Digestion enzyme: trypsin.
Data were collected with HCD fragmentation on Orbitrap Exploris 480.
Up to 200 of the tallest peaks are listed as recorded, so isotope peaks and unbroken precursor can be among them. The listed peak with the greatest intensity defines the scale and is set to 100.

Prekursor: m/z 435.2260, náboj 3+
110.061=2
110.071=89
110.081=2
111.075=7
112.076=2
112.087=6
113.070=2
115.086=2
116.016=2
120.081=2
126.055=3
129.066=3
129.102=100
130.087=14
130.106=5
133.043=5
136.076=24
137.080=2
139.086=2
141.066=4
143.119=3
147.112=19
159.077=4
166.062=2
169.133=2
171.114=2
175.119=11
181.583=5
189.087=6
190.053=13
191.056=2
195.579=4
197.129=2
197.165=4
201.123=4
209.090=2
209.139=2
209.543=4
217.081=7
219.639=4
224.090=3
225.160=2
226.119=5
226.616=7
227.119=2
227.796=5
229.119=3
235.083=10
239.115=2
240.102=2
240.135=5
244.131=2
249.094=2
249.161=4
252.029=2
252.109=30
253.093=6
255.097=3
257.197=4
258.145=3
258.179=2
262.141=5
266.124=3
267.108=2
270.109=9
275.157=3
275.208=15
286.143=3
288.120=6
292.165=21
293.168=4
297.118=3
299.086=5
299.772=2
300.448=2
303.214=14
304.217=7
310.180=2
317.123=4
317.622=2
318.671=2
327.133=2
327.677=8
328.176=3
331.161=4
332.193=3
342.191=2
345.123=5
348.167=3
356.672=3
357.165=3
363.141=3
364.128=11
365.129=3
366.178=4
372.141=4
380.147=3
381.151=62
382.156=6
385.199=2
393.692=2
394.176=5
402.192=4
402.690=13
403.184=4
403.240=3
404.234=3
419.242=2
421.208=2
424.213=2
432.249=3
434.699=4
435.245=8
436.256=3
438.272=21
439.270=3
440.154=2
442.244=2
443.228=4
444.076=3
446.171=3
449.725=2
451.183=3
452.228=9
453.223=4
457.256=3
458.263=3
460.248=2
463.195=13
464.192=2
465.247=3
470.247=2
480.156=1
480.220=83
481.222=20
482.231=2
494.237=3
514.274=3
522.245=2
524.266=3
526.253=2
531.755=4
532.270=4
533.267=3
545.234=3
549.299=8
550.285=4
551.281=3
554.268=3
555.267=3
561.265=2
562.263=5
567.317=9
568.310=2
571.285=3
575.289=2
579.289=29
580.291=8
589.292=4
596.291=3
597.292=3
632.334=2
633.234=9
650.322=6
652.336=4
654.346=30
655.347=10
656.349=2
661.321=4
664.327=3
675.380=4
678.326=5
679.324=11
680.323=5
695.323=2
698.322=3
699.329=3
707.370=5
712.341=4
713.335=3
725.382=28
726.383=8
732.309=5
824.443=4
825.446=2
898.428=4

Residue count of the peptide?
11 amino acid residues.

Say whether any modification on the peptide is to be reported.
No modifications to list.

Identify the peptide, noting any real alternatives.
NHEVVASEYKK
ID confidence: 0.99
Alternatives: none

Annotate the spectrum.
- imm(H), 110.071
- imm(H) 13C, 111.075
- y1-H2O, 129.102
- y1-NH3, 130.087
- y1-H2O 13C, 130.106
- imm(Y), 136.076
- imm(Y) 13C, 137.080
- internal AS-H2O, 141.066
- internal VA-CO, 143.119
- y1, 147.112
- internal AS, 159.077
- internal VA, 171.114
- internal SE-CO, 189.087
- internal EV-CO, 201.123
- internal SE, 217.081
- y3²⁺, 219.639
- internal EV, 229.119
- b2-NH3, 235.083
- internal HE-CO, 239.115
- internal VAS-H2O, 240.135
- b2, 252.109
- y2-H2O, 257.197
- internal VAS, 258.145
- y2-NH3, 258.179
- internal HE, 267.108
- internal ASE-H2O, 270.109
- y4-H2O²⁺, 275.157
- y2, 275.208
- internal ASE, 288.120
- internal YK, 292.165
- internal YK 13C, 293.168
- y5-H2O²⁺, 318.671
- y5²⁺, 327.677
- y5²⁺ 13C, 328.176
- internal HEV-H2O, 348.167
- b3-H2O, 363.141
- b3-NH3, 364.128
- b3-NH3 13C, 365.129
- internal HEV, 366.178
- internal SEY, 380.147
- b3, 381.151
- b3 13C, 382.156
- internal EYK, 421.208
- y3, 438.272
- internal ASEY, 451.183
- a4, 452.228
- b4-NH3, 463.195
- internal HEVV, 465.247
- b4, 480.220
- b4 13C, 481.222
- y4-H2O, 549.299
- y4-NH3, 550.285
- b5-NH3, 562.263
- y4, 567.317
- b5, 579.289
- b5 13C, 580.291
- b6, 650.322
- precursor²⁺, 652.336
- y5, 654.346
- y5 13C, 655.347
- y5 13C2, 656.349
- y6-H2O, 707.370
- y6, 725.382
- y6 13C, 726.383
- y7, 824.443
- y7 13C, 825.446
Likely interfering peptide: NRAPDSGAEVER (3+), giving y1 175.119, b3 342.191, y4 532.270, b5 554.268, b7 698.322